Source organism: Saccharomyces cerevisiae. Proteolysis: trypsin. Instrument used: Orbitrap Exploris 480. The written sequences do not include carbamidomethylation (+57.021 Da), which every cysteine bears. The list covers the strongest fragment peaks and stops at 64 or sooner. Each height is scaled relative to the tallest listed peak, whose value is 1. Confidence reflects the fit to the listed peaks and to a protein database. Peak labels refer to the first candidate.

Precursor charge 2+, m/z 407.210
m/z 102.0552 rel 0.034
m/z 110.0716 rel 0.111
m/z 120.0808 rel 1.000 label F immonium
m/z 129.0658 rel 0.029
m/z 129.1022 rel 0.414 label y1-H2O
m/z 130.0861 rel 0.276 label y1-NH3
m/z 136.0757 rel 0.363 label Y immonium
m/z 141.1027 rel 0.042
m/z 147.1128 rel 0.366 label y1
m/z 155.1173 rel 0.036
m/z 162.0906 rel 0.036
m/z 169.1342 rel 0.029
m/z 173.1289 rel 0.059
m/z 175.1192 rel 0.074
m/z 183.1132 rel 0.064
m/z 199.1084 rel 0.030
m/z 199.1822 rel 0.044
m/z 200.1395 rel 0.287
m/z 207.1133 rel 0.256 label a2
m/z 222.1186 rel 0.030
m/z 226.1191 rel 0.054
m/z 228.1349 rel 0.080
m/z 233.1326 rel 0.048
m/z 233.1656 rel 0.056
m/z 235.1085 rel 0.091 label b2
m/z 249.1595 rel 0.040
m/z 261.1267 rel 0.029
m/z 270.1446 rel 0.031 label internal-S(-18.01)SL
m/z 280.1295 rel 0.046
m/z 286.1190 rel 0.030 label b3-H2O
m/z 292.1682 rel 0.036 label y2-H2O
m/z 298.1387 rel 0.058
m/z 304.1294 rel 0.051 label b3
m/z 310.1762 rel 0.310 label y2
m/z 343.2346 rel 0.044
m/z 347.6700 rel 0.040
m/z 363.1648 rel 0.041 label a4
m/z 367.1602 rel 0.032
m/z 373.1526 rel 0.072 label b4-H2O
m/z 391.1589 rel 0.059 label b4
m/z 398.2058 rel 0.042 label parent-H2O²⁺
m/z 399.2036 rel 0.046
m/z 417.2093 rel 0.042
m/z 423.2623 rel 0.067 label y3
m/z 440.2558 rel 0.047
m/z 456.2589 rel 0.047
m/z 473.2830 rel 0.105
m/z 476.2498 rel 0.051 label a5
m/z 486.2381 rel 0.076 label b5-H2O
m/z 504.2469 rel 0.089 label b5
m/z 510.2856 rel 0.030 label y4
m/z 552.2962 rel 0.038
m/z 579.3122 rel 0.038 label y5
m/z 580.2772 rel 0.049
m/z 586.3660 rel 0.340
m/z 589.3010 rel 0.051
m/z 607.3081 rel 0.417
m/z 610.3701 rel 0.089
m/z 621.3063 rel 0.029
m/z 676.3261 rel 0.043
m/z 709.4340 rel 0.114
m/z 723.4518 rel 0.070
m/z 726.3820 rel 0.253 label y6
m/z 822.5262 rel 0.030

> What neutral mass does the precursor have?
M = (m/z − 1.00728) × 2 = 812.405 Da.

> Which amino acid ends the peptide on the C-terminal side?
Residue: lysine (K).

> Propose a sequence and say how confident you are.
SFS(-18.01)SLYK
Confidence: high

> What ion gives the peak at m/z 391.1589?
At m/z 391.1589 the ion is b4, which denotes the first 4 residues (SFSS), charge 1+.